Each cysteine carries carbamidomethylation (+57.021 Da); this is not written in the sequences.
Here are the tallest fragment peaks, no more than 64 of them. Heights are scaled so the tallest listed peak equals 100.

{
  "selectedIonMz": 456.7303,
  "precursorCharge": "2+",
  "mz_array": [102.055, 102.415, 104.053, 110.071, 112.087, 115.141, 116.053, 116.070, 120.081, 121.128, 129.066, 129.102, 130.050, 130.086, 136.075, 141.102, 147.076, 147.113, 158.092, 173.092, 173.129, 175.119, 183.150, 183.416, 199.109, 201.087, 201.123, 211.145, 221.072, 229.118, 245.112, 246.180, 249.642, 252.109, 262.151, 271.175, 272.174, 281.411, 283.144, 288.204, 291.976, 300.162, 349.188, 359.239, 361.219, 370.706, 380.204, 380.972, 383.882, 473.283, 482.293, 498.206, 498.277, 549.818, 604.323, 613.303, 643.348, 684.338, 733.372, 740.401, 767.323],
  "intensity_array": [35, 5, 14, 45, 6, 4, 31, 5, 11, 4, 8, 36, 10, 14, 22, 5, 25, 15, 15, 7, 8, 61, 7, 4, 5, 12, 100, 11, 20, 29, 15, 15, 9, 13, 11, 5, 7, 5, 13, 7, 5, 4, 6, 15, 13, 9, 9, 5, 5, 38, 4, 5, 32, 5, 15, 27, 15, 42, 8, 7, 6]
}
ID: DLADHVSR
Est. probability: 99%
Modified residues: none | Elemental formula: C37H61N13O14 | Calculated mass: 911.4461 Da | Precursor error: -0.1 ppm | Intensity explained: 41% | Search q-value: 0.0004 | Measured neutral mass: 911.446 Da | Order not shown by the fragments: D1-L2
Fragment assignments: y1 175.119; y2 262.151; y3 361.219; y4 498.277; y4^2 249.642; y5 613.303; y6 684.338; b2 229.118; y1-17 158.092; a2 201.123; imm H 110.071; imm R-17 112.087

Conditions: Digestion protease: trypsin. The mass spectrometer used for acquisition was Orbitrap Fusion. Fragment m/z values are singly charged equivalents where a charge could be assigned, and as recorded otherwise.